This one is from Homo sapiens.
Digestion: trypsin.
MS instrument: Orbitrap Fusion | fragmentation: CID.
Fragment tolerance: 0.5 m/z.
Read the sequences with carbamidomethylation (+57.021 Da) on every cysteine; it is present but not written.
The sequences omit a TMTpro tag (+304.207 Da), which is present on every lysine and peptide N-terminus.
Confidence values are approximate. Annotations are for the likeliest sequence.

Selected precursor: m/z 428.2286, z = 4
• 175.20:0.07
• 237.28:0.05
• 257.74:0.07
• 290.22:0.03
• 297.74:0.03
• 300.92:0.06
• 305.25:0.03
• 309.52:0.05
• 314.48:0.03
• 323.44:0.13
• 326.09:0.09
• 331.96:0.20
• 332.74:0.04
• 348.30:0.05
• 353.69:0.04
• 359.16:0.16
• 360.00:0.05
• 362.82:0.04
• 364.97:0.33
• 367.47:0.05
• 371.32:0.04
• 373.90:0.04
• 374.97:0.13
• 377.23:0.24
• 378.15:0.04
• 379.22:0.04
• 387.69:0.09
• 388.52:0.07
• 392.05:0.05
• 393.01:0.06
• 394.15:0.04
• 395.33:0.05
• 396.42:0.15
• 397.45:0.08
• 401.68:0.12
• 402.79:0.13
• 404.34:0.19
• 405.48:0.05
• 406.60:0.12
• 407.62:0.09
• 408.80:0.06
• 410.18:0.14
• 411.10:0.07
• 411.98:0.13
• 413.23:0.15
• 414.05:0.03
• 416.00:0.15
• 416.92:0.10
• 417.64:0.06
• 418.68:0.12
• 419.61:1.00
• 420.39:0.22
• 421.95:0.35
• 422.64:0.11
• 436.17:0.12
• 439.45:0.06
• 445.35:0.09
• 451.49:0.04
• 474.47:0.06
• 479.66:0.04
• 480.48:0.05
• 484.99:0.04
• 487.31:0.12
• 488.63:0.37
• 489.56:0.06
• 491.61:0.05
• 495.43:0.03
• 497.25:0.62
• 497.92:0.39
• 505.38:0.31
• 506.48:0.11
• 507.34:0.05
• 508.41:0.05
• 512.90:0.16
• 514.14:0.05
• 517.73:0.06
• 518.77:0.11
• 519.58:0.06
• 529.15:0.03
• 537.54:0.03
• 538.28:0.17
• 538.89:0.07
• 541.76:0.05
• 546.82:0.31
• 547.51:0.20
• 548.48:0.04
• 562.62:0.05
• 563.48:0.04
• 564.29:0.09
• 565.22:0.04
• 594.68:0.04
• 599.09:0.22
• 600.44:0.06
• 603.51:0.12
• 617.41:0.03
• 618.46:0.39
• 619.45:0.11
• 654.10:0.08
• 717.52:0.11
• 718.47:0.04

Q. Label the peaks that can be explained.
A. y1 175.20; y2 290.22; y9^3 364.97; y3 377.23; y3 iso1 378.15; b1 404.34; b1 iso1 405.48; b2-H2O 487.31; y8^2 497.25; b2 505.38; b2 iso1 506.48; y9^2 546.82; b8^2 599.09; y10^2 603.51; b3 618.46; b3 iso1 619.45; y11^2 654.10; b4 717.52; b4 iso1 718.47

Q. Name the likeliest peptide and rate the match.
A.
1. VTIVHNNNHSDR 99%

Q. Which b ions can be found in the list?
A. b1, b2, b3, b4 and b8.